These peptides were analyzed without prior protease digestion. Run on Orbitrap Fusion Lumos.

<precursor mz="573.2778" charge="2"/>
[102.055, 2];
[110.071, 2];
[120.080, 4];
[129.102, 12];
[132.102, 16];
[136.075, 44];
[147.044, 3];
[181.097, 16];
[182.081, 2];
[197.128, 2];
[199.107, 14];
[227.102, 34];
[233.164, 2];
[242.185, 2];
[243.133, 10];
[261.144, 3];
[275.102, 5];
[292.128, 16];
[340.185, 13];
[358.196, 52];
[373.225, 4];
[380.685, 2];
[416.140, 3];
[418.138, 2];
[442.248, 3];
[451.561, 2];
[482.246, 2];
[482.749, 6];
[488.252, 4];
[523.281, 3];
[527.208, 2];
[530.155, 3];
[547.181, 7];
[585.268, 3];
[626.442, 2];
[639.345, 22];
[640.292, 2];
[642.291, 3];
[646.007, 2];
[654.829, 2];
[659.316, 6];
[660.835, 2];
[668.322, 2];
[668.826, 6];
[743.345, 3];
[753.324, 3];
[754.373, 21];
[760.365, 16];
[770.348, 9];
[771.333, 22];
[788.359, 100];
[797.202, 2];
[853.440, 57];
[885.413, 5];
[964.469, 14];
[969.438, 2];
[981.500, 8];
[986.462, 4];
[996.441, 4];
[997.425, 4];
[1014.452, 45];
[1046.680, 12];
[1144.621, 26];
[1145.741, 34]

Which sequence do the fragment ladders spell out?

Precursor m/z = 573.2778, charge = 2+, neutral mass = 1144.541 Da.

y ions read from the C-terminal end; the starting point is water plus a proton (19.018):
y1 132.102: +113.084 = L/I
y2 261.144: +129.042 = E
y3 358.196: +97.052 = P
From the final y ion to the whole peptide (MH+): 787.35 = a gap that this step does not resolve

Reading from the N-terminal end, the b series starts at a proton (1.007):
b2 242.185: +241.178 = tentatively K + L/I, order unknown
b3 373.225: +131.040 = M
b4 488.252: +115.027 = D
b6 659.316: +171.064 = tentatively G + N, order unknown
b7 788.359: +129.043 = E
b8 885.413: +97.054 = P
b9 1014.452: +129.039 = E
Interval from the last b ion to the full peptide (MH+ less H2O): 113.09 = L/I

That gives (241.178 Da)MD(171.064 Da)EPEL; these steps do not settle the rest. Read L as L or I.

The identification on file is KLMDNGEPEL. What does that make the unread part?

241.178 = KL (calculated 241.179)
171.064 = NG (calculated 171.064)
Its calculated mass is 1144.543 Da, and the precursor gives 1144.541.

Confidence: 0.99
Peak assignments:
132.102	y1 +L
261.144	y2 +E
358.196	y3 +P
242.185	b2 +KL
373.225	b3 +M
488.252	b4 +D
659.316	b6 +NG
788.359	b7 +E
885.413	b8 +P
1014.452	b9 +E
243.133	y2-H2O
340.185	y3-H2O
640.292	y6-H2O
585.268	b5-NH3
642.291	b6-NH3
770.348	b7-H2O
771.333	b7-NH3
996.441	b9-H2O
997.425	b9-NH3
760.365	a7
986.462	a9
199.107	int EP-CO
227.102	int EP
416.140	int DNGE
418.138	int MDNG
102.055	immonium E